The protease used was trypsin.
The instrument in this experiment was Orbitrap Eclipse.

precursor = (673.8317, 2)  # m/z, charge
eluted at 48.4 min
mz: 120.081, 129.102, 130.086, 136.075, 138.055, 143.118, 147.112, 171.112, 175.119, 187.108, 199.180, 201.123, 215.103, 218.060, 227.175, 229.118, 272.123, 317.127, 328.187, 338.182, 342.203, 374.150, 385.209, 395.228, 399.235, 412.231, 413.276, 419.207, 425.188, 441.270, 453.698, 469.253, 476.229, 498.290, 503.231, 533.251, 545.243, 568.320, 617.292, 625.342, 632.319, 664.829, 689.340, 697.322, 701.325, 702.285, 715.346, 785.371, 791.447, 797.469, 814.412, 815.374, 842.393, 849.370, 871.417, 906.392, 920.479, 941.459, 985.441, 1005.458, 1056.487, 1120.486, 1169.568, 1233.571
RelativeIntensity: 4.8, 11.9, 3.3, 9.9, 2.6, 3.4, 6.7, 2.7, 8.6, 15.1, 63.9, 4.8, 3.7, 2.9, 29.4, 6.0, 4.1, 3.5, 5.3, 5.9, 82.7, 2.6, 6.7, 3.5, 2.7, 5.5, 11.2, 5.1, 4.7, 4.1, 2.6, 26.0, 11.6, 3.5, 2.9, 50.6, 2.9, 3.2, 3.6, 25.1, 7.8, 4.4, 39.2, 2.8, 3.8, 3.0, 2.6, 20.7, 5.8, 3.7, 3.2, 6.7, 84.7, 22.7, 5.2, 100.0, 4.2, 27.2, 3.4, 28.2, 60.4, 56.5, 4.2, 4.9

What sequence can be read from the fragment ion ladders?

The precursor at m/z 673.8317, charge 2+, has a neutral mass of 1345.649 Da.

Reading the y ions from the C-terminus, with water plus a proton (19.018) as the start:
y1 175.119: +156.101 = R
y3 419.207: +244.088 = a gap that fits D + E, or M(+15.99) + P (order open)
y4 476.229: +57.022 = G
y5 533.251: +57.022 = G
y6 632.319: +99.068 = V
y7 689.340: +57.021 = G
y8 849.370: +160.030 = C(+57.02)
y9 906.392: +57.022 = G
y10 1005.458: +99.066 = V
y11 1120.486: +115.028 = D
y12 1233.571: +113.085 = L/I
From the last y ion up to MH+: 113.09 = L/I

b series, reading in from the N-terminus, initial value a proton (1.007):
b2 227.175: +226.168 = perhaps L/I + L/I
b3 342.203: +115.028 = D
b4 441.270: +99.067 = V
b5 498.290: +57.020 = G
b7 715.346: +217.056 = a gap that fits C(+57.02) + G (order open)
b8 814.412: +99.066 = V

Putting the steps together: LLDVGC[Carbamidomethyl]GVGG[gap 244.088]R. This is not a full sequence. I and L are not distinguished.

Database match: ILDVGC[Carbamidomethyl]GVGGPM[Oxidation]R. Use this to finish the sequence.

- PM[Oxidation]: calculated 244.088, observed 244.088
Total: 1345.648 Da calculated, 1345.649 Da from the precursor.

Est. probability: 99%
What each peak is:
- y1, 175.119
- internal-DV-28, 187.108
- a2, 199.180
- internal-LD-28, 201.123
- internal-DV, 215.103
- internal-GC[Carbamidomethyl], 218.060
- b2, 227.175
- internal-LD, 229.118
- internal-DVG, 272.123
- internal-VGC[Carbamidomethyl], 317.127
- internal-LDV, 328.187
- b3, 342.203
- internal-VGC[Carbamidomethyl]G, 374.150
- internal-LDVG, 385.209
- y4-64, 412.231
- a4, 413.276
- y3, 419.207
- y8(2+), 425.188
- b4, 441.270
- y9(2+), 453.698
- y5-64, 469.253
- y4, 476.229
- b5, 498.290
- y10(2+), 503.231
- y5, 533.251
- y6-64, 568.320
- y12(2+), 617.292
- y7-64, 625.342
- y6, 632.319
- precursor-18(2+), 664.829
- y7, 689.340
- b7, 715.346
- y8-64, 785.371
- b8, 814.412
- y9-64, 842.393
- y8, 849.370
- y9, 906.392
- y10-64, 941.459
- y10, 1005.458
- y11-64, 1056.487
- y11, 1120.486
- y12-64, 1169.568
- y12, 1233.571